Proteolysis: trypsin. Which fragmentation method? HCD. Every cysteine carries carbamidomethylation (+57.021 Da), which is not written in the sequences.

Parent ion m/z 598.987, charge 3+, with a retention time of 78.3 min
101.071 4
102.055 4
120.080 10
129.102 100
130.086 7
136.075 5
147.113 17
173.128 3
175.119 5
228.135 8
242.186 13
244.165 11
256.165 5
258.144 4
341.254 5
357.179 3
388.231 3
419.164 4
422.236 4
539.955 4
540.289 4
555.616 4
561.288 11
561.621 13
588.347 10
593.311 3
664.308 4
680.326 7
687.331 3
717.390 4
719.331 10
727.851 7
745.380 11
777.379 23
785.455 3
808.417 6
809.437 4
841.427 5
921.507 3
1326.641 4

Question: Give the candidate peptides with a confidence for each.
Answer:
#1 LKVQEEM[Oxidation]LKEEFQK, probability 90%

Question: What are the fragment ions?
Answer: 101.071 is immonium Q; 102.055 is immonium E; 120.080 is immonium F; 129.102 is y1-H2O; 130.086 is y1-NH3; 147.113 is y1; 242.186 is b2; 258.144 is y2-NH3; 341.254 is b3; 357.179 is internal VQE; 422.236 is y3; 561.288 is y13^3; 561.621 is y13^3 M+1; 593.311 is prec-NH3^3; 680.326 is y5; 719.331 is y11-NH3^2; 727.851 is y11^2; 745.380 is y12-CH4SO^2; 777.379 is y12^2; 808.417 is y6; 841.427 is y13^2; 921.507 is y7; 1326.641 is y10